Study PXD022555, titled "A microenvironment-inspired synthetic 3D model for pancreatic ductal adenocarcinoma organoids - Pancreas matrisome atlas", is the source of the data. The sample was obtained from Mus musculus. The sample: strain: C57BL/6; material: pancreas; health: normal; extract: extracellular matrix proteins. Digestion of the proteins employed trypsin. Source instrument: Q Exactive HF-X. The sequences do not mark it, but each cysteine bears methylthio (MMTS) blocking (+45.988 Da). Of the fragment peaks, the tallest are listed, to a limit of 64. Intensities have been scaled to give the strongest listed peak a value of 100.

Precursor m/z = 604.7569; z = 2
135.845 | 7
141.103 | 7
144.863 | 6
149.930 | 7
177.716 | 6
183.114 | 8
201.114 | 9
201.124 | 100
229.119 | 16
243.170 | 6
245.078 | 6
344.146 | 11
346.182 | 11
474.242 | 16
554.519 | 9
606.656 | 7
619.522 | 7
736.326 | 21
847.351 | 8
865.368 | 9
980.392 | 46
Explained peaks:
y(3)	346.182
y(4)	474.242
y(6)	736.326
y(7)	865.368
y(8)	980.392
b(2)	229.119
b(3)	344.146
y(7)-H2O	847.351
a(2)	201.124
internal-DE	245.078
Candidate: DIDECLQNGR
Confidence in the match: confident
PTMs: only the fixed ones; Monoisotopic mass: 1207.4962 Da; Mass error: +2.6 ppm; Cleavages seen: 5 of 9; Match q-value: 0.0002; Protein's organism: Mus musculus; Observed mass: 1207.499 Da